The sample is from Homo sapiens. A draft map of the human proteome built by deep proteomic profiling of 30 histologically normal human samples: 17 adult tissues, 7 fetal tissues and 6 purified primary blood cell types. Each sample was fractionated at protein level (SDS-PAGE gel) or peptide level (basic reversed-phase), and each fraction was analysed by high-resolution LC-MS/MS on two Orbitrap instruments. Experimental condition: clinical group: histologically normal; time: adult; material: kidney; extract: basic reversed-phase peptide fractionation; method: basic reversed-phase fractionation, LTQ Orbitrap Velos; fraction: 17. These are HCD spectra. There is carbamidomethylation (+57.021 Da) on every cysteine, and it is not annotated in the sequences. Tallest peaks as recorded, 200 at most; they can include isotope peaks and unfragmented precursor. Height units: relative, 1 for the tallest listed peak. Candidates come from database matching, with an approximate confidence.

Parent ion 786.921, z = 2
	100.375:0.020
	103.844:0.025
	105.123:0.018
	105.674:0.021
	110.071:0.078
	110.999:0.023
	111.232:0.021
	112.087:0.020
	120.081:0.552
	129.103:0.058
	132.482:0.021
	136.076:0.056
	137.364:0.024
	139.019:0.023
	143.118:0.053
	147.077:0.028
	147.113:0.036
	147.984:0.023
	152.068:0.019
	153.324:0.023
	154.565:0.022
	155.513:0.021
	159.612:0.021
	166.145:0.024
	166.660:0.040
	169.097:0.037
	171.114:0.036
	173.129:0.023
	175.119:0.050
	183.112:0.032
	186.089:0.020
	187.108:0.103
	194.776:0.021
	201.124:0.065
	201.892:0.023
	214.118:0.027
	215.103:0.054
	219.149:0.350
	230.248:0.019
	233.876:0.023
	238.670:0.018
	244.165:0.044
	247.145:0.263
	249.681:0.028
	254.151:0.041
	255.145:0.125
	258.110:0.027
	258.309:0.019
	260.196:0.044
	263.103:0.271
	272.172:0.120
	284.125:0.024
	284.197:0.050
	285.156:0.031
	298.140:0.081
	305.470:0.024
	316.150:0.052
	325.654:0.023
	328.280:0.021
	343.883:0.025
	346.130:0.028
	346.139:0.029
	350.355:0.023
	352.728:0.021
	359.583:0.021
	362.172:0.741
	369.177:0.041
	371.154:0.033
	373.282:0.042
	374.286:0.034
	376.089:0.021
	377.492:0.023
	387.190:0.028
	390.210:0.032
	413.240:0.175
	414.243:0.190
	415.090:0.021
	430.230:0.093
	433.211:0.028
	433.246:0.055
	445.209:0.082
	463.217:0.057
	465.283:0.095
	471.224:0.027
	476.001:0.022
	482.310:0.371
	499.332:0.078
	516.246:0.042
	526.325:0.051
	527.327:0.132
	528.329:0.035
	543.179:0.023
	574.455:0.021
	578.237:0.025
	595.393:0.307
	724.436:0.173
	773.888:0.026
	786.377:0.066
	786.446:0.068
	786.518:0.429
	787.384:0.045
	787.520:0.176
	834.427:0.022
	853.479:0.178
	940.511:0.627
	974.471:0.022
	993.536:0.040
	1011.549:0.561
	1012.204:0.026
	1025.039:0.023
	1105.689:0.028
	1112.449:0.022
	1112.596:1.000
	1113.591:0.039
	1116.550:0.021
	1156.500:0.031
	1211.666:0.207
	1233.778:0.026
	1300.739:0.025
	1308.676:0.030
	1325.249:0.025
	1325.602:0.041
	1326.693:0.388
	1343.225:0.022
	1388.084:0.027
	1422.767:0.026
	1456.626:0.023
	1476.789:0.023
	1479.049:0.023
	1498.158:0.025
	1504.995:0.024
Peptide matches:
1) VFDVTASEELPLPR 99%
Modifications: none; Chemical formula: C71H113N17O23; Observed mass: 1571.827 Da; Order taken from the database: V1-F2, P11-L12
Fragment assignments: Imm-R-NH3 (112.087), Imm-F (120.081), int(VT-CO) (173.129), y1 (175.119), int(VT-H2O) (183.112), int(DV-CO) (187.108), int(VT) (201.124), int(DV) (215.103), a2 (219.149), b2 (247.145), y2-NH3 (255.145), int(FD) (263.103), y2 (272.172), int(DVT-H2O) (298.140), int(DVT) (316.150), b3 (362.172), int(DVTA) (387.190), int(FDVT) (463.217), y4-NH3 (465.283), y4 (482.310), y5 (595.393), y6 (724.436), y7 (853.479), y8 (940.511), y9-H2O (993.536), y9 (1011.549), y10 (1112.596), y10 iso1 (1113.591), y11 (1211.666), y12-H2O (1308.676), y12 (1326.693)